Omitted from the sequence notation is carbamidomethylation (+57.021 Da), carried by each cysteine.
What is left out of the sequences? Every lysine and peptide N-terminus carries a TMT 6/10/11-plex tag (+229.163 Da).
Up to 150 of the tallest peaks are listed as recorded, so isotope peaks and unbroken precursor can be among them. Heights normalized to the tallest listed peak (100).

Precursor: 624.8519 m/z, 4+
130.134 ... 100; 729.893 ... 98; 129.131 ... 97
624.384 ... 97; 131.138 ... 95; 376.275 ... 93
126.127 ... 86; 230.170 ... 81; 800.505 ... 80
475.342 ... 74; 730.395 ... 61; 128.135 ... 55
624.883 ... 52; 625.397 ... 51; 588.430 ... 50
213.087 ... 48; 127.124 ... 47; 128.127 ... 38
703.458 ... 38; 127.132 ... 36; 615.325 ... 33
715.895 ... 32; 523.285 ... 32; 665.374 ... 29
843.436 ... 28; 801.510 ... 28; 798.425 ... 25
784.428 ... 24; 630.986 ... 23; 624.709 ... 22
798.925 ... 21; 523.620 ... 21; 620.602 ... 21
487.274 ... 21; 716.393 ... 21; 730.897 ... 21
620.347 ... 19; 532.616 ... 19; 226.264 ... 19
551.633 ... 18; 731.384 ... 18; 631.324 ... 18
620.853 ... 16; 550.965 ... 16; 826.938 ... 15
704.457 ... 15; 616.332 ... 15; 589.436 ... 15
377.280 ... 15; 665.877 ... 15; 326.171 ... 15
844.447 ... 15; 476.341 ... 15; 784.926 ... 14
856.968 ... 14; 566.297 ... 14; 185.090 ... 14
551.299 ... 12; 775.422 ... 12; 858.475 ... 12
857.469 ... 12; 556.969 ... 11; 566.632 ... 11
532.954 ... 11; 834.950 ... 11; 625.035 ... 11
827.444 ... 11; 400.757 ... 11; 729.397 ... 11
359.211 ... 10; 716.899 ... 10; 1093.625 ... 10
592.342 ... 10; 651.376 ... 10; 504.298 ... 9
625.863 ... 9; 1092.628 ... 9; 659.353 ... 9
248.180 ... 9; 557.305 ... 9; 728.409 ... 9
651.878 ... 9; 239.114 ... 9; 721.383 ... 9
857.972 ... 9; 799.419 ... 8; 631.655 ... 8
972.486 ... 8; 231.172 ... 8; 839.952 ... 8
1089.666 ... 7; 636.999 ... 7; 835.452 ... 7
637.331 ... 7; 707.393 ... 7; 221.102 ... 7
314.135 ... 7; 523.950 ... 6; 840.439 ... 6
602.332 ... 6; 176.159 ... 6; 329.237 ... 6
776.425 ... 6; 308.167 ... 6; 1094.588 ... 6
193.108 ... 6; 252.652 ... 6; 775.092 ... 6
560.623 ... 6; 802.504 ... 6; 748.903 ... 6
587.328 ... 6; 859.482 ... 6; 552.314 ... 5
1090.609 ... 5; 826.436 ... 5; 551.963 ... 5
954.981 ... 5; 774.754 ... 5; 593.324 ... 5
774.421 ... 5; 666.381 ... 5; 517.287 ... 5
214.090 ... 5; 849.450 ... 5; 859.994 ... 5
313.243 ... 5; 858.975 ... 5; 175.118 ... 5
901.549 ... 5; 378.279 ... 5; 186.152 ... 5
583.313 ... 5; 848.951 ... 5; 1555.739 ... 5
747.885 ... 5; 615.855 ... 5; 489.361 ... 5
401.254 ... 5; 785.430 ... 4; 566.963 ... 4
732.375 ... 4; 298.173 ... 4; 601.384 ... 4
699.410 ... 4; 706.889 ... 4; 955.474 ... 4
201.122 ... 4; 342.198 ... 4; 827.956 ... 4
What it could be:
  EQQIDEKEHTPDIVK	99%
Mods: only the fixed ones; Formula: C101[13C]12H185N24[15N]3O35; Precursor error: -2.2 ppm; Matched intensity: 65%; Bonds covered: 14 of 14; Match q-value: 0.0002; From protein: Rabenosyn-5 (RBSN, Q9H1K0)
Annotated peaks:
376.275  y1
475.342  y2
588.430  y3
703.458  y4
800.505  y5
400.757  y5(2+)
901.549  y6
359.211  b1
487.274  b2
615.325  b3
728.409  b4
843.436  b5
972.486  b6
665.374  b7(2+)
729.893  b8(2+)
798.425  b9(2+)
532.616  b9(3+)
848.951  b10(2+)
566.297  b10(3+)
954.981  b12(2+)
636.999  b12(3+)
721.383  b8-17(2+)
839.952  b10-18(2+)
840.439  b10-17(2+)
587.328  a3
620.347  precursor-18(4+)
620.602  precursor-17(4+)
185.090  internal PD-28
213.087  internal PD
221.102  internal HT-18
239.114  internal HT
314.135  internal TPD
326.171  internal PDI
602.332  internal DEK
230.170  cleaved tag
126.127  reporter ion
127.124  reporter ion
127.132  reporter ion
128.127  reporter ion
128.135  reporter ion
129.131  reporter ion
130.134  reporter ion
131.138  reporter ion
214.090  internal PD 13C
231.172  cleaved tag 13C
377.280  y1 13C
378.279  y1 13C2
476.341  y2 13C
532.954  b9(3+) 13C
566.632  b10(3+) 13C
566.963  b10(3+) 13C2
589.436  y3 13C
616.332  b3 13C
620.853  precursor-17(4+) 13C
637.331  b12(3+) 13C
665.877  b7(2+) 13C
666.381  b7(2+) 13C2
704.457  y4 13C
730.395  b8(2+) 13C
730.897  b8(2+) 13C2
798.925  b9(2+) 13C
801.510  y5 13C
844.447  b5 13C
849.450  b10(2+) 13C
955.474  b12(2+) 13C

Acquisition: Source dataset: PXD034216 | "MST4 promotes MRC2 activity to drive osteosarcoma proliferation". The sample material stems from Homo sapiens. Sample details: strain: SaOS-2; material: osteosarcoma cells; tmt mix: MST4 overexpression and empty vector control, three replicates each. The peptides result from digestion with trypsin. Spectra from Orbitrap Fusion, fragmentation method HCD.